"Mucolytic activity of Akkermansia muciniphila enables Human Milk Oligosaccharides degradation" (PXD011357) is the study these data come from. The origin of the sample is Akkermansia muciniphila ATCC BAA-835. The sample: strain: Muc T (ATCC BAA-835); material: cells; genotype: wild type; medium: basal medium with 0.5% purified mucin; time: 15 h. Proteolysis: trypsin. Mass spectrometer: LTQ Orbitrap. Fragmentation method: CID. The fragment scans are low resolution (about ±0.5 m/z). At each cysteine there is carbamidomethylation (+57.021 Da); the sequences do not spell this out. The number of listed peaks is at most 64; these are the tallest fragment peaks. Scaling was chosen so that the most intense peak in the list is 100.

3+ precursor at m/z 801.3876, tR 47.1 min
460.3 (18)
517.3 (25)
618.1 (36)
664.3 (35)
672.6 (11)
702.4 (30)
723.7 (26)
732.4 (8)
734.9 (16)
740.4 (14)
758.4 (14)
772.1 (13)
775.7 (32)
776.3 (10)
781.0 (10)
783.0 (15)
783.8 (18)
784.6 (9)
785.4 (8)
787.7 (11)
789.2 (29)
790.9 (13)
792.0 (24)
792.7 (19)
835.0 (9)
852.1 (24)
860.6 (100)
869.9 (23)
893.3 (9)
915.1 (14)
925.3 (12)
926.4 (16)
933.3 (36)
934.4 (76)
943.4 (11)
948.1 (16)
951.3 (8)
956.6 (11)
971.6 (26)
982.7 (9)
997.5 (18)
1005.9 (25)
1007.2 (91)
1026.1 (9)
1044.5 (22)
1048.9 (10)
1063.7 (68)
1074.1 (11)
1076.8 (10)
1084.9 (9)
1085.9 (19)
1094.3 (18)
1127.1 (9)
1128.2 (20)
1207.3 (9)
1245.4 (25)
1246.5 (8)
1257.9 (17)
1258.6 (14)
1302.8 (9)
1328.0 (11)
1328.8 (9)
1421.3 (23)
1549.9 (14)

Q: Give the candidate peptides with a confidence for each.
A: TICDQPLESLTYESTFGALEK
Reliability: firm, 99%

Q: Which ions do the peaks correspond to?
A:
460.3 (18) [y_4]
517.3 (25) [y_5]
618.1 (36) [b_5]
664.3 (35) [y_6]
672.6 (11) [unknown]
702.4 (30) [b_12-18^2]
723.7 (26) [y_13^2]
732.4 (8) [unknown]
734.9 (16) [unknown]
740.4 (14) [unknown]
758.4 (14) [unknown]
772.1 (13) [unknown]
775.7 (32) [b_13^2]
776.3 (10) [unknown]
781.0 (10) [unknown]
783.0 (15) [unknown]
783.8 (18) [unknown]
784.6 (9) [unknown]
785.4 (8) [unknown]
787.7 (11) [y_14^2]
789.2 (29) [unknown]
790.9 (13) [unknown]
792.0 (24) [unknown]
792.7 (19) [unknown]
835.0 (9) [unknown]
852.1 (24) [unknown]
860.6 (100) [unknown]
869.9 (23) [b_15^2]
893.3 (9) [y_16^2]
915.1 (14) [unknown]
925.3 (12) [unknown]
926.4 (16) [unknown]
933.3 (36) [unknown]
934.4 (76) [b_16-18^2]
943.4 (11) [b_16^2]
948.1 (16) [unknown]
951.3 (8) [unknown]
956.6 (11) [unknown]
971.6 (26) [unknown]
982.7 (9) [unknown]
997.5 (18) [unknown]
1005.9 (25) [unknown]
1007.2 (91) [b_18^2]
1026.1 (9) [unknown]
1044.5 (22) [b_9]
1048.9 (10) [unknown]
1063.7 (68) [b_19^2]
1074.1 (11) [unknown]
1076.8 (10) [unknown]
1084.9 (9) [unknown]
1085.9 (19) [unknown]
1094.3 (18) [unknown]
1127.1 (9) [unknown]
1128.2 (20) [unknown]
1207.3 (9) [unknown]
1245.4 (25) [y_11]
1246.5 (8) [y_11 13C]
1257.9 (17) [unknown]
1258.6 (14) [b_11]
1302.8 (9) [unknown]
1328.0 (11) [unknown]
1328.8 (9) [unknown]
1421.3 (23) [unknown]
1549.9 (14) [unknown]

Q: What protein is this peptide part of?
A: oligopeptidase A (Amuc_2167, B2UPU6), residues 39 to 59.

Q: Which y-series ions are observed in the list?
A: y4, y5, y6, y11, y13, y14 and y16.